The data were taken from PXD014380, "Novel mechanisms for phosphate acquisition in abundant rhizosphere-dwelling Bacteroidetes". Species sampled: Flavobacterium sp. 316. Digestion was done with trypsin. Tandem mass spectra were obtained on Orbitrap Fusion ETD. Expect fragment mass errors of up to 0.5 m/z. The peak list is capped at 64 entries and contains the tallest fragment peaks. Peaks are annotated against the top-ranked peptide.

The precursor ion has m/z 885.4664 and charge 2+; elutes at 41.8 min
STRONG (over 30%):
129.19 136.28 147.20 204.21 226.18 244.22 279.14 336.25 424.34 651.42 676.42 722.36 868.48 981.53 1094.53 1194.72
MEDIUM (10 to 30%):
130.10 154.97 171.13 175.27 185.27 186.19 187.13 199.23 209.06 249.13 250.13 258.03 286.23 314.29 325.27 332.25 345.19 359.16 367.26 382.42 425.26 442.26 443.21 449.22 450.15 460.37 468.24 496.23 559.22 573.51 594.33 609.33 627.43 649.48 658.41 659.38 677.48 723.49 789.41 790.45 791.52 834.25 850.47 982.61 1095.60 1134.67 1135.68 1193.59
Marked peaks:
129.19 y1-H2O
136.28 imm. Y
147.20 y1
171.13 b2
187.13 y2-NH3
204.21 y2
367.26 y3
424.34 y4
449.22 b4
594.33 y6
651.42 y7
658.41 b6-H2O
676.42 b6
677.48 b6 M+1
722.36 y8
723.49 y8 M+1
789.41 b7
850.47 y9
981.53 y10
982.61 y10 M+1
1094.53 y11
1095.60 y11 M+1
1193.59 y12
Call: IGYDKVIMQAGGIGYGK
Confidence: very strong
Other possibilities: -
Calculated monoisotopic mass: 1768.9182 Da | Error: +0.0 ppm | Matched intensity: 49% | Bond coverage: 13 of 16 | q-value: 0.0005 | Source protein: Phosphoribosylformylglycinamidine synthase (purL, A0ABY0LTL3) | Neutral mass: 1768.918 Da | Order not shown by the fragments: I1-G2, Y3-D4, G12-I13